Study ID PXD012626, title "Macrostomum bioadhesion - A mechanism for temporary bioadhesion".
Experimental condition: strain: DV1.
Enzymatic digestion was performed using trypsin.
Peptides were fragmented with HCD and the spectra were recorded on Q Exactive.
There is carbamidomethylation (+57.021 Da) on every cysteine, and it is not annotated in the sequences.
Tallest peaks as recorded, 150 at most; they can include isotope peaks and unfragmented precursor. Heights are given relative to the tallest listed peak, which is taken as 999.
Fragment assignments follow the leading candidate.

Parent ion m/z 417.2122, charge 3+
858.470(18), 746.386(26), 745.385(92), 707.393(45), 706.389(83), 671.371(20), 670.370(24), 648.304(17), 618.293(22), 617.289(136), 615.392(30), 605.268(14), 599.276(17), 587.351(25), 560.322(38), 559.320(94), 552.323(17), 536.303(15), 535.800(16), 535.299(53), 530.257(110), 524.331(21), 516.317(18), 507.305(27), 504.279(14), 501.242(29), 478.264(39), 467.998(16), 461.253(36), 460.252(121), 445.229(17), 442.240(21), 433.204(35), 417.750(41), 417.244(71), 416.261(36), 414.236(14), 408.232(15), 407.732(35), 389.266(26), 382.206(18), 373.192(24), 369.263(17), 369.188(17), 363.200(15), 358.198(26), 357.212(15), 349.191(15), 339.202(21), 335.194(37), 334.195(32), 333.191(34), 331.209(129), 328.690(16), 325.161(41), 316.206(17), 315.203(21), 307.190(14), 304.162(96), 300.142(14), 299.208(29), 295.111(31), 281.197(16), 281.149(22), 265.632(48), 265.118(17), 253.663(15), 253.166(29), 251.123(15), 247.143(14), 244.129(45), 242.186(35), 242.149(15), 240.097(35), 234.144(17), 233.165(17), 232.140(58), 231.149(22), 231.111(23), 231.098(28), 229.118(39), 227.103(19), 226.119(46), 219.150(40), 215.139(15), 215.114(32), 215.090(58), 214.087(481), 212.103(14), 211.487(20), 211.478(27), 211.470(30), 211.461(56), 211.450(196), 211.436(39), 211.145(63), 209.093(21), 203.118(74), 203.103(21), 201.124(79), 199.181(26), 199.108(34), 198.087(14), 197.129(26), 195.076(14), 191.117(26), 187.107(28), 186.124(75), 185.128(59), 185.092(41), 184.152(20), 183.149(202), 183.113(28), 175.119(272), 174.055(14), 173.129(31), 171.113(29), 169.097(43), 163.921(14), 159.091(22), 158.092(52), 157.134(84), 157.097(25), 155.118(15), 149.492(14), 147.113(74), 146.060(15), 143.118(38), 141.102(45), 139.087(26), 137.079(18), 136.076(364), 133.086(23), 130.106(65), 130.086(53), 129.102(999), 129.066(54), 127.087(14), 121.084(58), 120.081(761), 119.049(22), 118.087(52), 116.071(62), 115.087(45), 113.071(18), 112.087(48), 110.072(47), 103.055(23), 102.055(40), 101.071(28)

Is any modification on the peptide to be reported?
Yes, it carries oxidation on M2.

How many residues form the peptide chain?
The peptide is 10 residues long.

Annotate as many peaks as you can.
175.12 → y1 +R
304.16 → y2 +E
433.20 → y3 +E
530.26 → y4 +P
265.63 → y4 2+
617.29 → y5 +S
745.39 → y6 +K
373.19 → y6 2+
858.47 → y7 +L
478.26 → y8 2+ +P
295.11 → b2 +FM(+15.99)
158.09 → y1-NH3
599.28 → y5-H2O
300.14 → y5-H2O 2+
231.11 → b2-CH4SO
102.06 → imm(E)
112.09 → imm(R-NH3)
120.08 → imm(F)
121.08 → imm(F) isotope
618.29 → y5 isotope
746.39 → y6 isotope

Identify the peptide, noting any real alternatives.
  FM(+15.99)PLKSPEER (prob. 0.99)

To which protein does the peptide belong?
Glutathione transferase (BOX15_Mlig024113g1, A0A267ELD5), residues 177 to 186 (shared; other genes: 8).